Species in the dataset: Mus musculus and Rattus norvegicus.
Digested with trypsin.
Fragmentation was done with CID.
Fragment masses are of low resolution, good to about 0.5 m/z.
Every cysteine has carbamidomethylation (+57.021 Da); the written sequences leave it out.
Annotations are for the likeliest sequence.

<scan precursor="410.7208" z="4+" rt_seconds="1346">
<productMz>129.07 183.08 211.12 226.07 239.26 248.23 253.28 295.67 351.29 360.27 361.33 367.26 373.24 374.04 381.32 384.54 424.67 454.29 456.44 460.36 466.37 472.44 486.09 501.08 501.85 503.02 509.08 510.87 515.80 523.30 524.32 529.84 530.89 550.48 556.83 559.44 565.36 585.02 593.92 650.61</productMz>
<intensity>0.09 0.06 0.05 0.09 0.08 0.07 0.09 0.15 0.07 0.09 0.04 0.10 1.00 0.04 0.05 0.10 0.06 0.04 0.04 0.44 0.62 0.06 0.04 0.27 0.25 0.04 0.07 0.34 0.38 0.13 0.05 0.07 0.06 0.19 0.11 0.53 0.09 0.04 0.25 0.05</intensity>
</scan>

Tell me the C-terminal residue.
Arginine (R).

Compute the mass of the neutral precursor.
1638.854 Da, calculated as (m/z − 1.00728) × 4.

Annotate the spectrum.
y5^2 at 295.67, y6^2 at 360.27, y7^2 at 424.67, y8^2 at 460.36, y9^2 at 510.87, y10^2 at 559.44, y10^3 at 373.24, b2 at 226.07, b5 at 523.30, y10-18^2 at 550.48, y11-18^2 at 593.92, b5 M+1 at 524.32

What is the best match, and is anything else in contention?
PKPLSPTAEESAKER, secure

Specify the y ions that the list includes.
y5, y6, y7, y8, y9 and y10.